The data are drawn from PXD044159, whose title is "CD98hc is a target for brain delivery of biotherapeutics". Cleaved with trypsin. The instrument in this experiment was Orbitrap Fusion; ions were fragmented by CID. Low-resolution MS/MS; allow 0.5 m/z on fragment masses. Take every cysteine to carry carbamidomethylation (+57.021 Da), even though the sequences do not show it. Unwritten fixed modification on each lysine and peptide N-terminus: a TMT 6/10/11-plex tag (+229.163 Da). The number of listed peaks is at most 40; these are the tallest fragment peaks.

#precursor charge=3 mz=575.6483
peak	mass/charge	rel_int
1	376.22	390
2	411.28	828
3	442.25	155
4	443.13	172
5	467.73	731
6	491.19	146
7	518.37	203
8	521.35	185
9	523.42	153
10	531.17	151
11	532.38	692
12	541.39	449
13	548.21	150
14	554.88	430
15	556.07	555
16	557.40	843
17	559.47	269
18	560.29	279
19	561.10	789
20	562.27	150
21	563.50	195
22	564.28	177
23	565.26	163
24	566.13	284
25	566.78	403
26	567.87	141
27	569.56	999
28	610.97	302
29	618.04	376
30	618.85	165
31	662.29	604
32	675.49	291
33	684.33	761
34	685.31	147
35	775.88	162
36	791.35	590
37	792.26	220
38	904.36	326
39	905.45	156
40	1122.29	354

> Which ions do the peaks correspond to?
531.17  y4+
662.29  y5+ +M
791.35  y6+ +E
904.36  y7+ +L
521.35  y8++ +H
443.13  b2+ +NV
684.33  b4+ +IQ
411.28  b5++ +H
467.73  b6++ +L
532.38  b7++ +E
775.88  b11++
523.42  b7-H2O++
569.56  p-H2O+++
685.31  b4+ isotope
792.26  y6+ isotope
905.45  y7+ isotope

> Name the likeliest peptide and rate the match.
NVIQHLEMELNR - 99%

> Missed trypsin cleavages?
No missed cleavages.

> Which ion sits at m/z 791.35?
m/z 791.35 is labelled y6+, which refers to the last 6 residues (EMELNR), charge 1+.

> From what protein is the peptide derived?
Kinesin heavy chain isoform 5C (KIF5C, O60282), residues 358 to 369.